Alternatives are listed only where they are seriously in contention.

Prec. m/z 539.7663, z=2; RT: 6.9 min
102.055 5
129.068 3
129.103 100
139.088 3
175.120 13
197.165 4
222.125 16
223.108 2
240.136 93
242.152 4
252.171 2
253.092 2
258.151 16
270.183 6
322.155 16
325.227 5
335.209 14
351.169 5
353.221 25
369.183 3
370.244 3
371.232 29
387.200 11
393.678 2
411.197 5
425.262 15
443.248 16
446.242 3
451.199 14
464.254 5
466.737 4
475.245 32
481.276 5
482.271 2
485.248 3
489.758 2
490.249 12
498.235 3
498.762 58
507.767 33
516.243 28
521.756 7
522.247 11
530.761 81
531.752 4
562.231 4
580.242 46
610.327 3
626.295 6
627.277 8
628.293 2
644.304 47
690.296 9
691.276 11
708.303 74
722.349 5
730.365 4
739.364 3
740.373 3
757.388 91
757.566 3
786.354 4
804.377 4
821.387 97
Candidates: {"EKLQEEM[Oxidation]R": "secure, 99%"}
Calculated monoisotopic mass: 1077.5125 Da; Intensity explained: 70%; Bond coverage: 7 of 7; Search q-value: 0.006; Source protein: NAD(P)-dependent iron-only hydrogenase iron-sulfur protein (SAMN02745219_01252, A0A1M6EMS8)
Annotation:
y1	175.12
y2	322.16
y3	451.20
y4	580.24
y5	708.30
y6	821.39
y6²⁺	411.20
y7²⁺	475.25
b3	371.23
y3-CH4SO	387.20
y4-CH4SO	516.24
y4-H2O	562.23
y5-CH4SO	644.30
y5-H2O	690.30
y5-NH3	691.28
y6-CH4SO	757.39
y7-CH4SO²⁺	443.25
y7-NH3²⁺	466.74
b2-H2O	240.14
b3-H2O	353.22
b4-H2O	481.28
b5-H2O	610.33
b6-H2O	739.36
a1	102.06
p-CH4SO²⁺	507.77
p-H2O²⁺	530.76
int. LQ	242.15
int. KLQ	370.24

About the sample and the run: organism=Desulfofundulus sp. TPOSR. The digest was prepared with trypsin. Precursors were fragmented using HCD; instrument: Orbitrap Exploris 480.